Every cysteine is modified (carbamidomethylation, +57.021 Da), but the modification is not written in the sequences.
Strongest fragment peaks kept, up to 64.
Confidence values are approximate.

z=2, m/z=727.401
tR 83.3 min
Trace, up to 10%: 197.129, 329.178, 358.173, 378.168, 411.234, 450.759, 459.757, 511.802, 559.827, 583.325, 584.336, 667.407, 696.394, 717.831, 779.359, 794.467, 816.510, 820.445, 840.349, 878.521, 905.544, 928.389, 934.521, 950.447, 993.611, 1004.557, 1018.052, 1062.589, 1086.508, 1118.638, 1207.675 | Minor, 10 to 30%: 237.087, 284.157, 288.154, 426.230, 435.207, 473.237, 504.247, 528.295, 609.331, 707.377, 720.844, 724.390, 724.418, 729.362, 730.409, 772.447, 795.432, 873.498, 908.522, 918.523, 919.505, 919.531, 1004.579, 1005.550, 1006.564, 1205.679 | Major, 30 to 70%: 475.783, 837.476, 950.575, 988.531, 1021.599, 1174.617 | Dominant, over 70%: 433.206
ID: GPVTNAAILLAPVSM
Probability correct: 80%
Other candidates: none in contention
Precursor neutral mass: 1452.787 Da
Fragment annotation: 237.09 y2 | 433.21 y4 | 504.25 y5 | 730.41 y7 | 724.39 b8 | 837.48 b9 | 950.58 b10 | 1021.60 b11 | 1118.64 b12 | 707.38 b8-17 | 820.45 b9-17 | 1004.58 b11-17 | 696.39 a8 | 284.16 int. PVS

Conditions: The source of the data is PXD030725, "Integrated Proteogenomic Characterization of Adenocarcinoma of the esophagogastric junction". The sample is from Homo sapiens. Recorded for this sample: material: esophagogastric junction tissue. The peptides result from digestion with trypsin. Instrument for these spectra: autoflex.